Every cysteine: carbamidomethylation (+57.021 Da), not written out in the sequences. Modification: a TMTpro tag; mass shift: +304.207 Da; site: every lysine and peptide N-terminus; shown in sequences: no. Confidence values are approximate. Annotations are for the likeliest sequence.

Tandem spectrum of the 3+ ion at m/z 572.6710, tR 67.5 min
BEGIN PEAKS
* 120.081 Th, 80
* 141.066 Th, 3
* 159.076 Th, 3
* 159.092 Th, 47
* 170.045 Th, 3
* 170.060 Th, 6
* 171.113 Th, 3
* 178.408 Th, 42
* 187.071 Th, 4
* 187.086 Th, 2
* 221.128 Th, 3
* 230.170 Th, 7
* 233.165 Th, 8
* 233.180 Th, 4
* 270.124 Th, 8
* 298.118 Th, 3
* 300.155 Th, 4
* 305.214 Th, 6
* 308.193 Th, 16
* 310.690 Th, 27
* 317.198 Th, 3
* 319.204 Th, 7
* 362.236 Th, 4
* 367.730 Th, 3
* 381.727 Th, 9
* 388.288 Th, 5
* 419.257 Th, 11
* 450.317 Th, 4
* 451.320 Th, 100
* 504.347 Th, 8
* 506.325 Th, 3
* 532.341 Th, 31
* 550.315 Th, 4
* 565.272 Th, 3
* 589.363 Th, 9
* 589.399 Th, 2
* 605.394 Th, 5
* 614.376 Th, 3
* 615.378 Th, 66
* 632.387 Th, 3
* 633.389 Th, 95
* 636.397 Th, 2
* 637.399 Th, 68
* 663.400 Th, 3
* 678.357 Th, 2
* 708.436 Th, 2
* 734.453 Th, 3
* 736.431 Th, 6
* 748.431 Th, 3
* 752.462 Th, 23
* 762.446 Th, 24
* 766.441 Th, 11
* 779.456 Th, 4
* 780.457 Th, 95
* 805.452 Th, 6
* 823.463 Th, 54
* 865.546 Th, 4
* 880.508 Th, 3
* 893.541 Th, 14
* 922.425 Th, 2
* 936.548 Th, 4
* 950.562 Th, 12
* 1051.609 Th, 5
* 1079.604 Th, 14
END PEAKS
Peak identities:
451.320  y1
780.457  b5
633.389  b4
120.081  imm F
637.399  y2
615.378  b4-H2O
823.463  y4
159.092  imm W
532.341  b3
310.690  y2-NH3 2+
762.446  b5-H2O
752.462  a5
893.541  b6
1079.604  b8
950.562  b7
766.441  y3
419.257  b2
504.347  a3
319.204  y2 2+
305.214  intact tag
805.452  y4-H2O
605.394  a4
1051.609  a8
865.546  a6
300.155  internal IGE
362.236  b1
187.071  internal GE
936.548  y5
159.076  internal GE-CO
748.431  y3-H2O
171.113  internal GL
Best match: GGLTFIGEWK
Assignment confidence: 99%
Next best: none close
PTMs: only the fixed ones
Molecular formula: C69[13C]14H128N14[15N]4O20
Calculated mass: 1714.9903 Da
Precursor mass error: +0.5 ppm
Matched intensity: 82%
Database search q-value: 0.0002

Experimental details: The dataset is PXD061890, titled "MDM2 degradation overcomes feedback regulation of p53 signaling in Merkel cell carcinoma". Species: Homo sapiens. Proteins were digested with trypsin. Setup: Orbitrap Fusion Lumos, HCD.